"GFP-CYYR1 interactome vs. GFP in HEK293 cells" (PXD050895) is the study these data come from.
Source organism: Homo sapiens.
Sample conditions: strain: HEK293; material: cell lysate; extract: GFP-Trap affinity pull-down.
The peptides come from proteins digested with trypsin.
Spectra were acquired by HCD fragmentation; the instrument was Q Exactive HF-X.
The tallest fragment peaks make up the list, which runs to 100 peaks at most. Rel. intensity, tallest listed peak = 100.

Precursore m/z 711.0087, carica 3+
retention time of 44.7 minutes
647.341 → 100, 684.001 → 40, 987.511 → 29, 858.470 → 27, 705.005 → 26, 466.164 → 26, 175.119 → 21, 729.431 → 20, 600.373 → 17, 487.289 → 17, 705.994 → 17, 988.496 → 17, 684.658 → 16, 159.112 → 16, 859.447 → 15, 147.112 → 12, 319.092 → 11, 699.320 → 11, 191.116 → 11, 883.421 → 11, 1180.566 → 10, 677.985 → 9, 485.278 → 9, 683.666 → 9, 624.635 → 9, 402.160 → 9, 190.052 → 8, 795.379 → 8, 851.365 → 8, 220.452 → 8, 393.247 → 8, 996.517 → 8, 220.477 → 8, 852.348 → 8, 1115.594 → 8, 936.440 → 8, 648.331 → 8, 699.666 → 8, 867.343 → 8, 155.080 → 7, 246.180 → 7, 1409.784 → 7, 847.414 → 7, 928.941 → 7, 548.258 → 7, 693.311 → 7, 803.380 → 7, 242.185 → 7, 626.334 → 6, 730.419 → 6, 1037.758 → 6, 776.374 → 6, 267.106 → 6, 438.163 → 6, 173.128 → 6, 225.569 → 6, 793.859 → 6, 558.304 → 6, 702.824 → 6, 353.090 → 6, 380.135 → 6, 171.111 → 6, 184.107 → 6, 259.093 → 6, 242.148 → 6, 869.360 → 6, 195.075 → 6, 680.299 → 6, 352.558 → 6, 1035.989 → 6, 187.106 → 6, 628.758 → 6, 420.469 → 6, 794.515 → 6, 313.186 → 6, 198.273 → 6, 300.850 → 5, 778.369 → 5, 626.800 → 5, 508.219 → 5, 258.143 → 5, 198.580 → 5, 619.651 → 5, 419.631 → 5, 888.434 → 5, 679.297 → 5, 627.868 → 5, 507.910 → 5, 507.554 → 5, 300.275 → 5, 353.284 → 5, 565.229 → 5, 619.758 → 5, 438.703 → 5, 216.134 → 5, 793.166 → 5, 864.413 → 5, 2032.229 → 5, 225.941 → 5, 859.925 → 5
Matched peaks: y1 +R (175.119), y4 +AQL (487.289), y5 +I (600.373), y6 +E (729.431), y7 +E (858.470), y8 +E (987.511), y9 +K (1115.594), y9^2+ (558.304), b3-17 (380.135), b7-18 (851.365), b7-17 (852.348), b10-17^2+ (628.758), prec-18^3+ (705.005), int. IAQ (313.186)
Call: QMHETLEM(+15.99)KEEEIAQLR (confidence 0.90)
PTMs: oxidation on M8 | Chemical formula: C88H147N25O32S2 | Cleavages seen: 7 of 16 | Organism: Homo sapiens | Residues the ladder does not order: Q1-M8, A14-L16